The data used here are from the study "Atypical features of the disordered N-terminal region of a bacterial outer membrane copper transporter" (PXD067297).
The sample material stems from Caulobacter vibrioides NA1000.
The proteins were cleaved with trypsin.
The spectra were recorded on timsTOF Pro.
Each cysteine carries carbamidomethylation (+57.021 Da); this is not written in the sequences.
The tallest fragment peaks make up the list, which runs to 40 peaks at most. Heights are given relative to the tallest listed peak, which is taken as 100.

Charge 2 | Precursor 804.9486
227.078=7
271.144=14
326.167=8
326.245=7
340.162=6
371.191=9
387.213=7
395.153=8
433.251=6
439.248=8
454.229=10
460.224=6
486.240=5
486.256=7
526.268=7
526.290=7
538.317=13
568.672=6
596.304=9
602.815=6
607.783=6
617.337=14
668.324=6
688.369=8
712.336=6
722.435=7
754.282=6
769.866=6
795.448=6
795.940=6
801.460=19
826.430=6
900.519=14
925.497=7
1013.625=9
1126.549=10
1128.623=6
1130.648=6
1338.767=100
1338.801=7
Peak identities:
y6 617.337
y7 +A 688.369
y8 +I 801.460
y9 +V 900.519
y10 +I 1013.625
y11 +D 1128.623
y13 +PL 1338.767
b4 271.144
b7 +PLD 596.304
p-H2O 2+ 795.940
internal-IVI 326.245
Peptide matches:
  AAGAPLDIVIANAGVTR 0.90
Chemical formula: C70H121N21O22; Mass error: -10.5 ppm; Intensity explained: 51%; Bond coverage: 7 of 16; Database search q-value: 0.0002; Protein match: 3-oxoacyl-[acyl-carrier-protein] reductase (CCNA_01747, A0A0H3C8Q3); Position in protein: 77-93; Taxon: Caulobacter vibrioides; Neutral mass: 1607.883 Da; Termini: one end was not made by the enzyme; Stretches of unproven order: A1-A4, P5-L6, N12-R17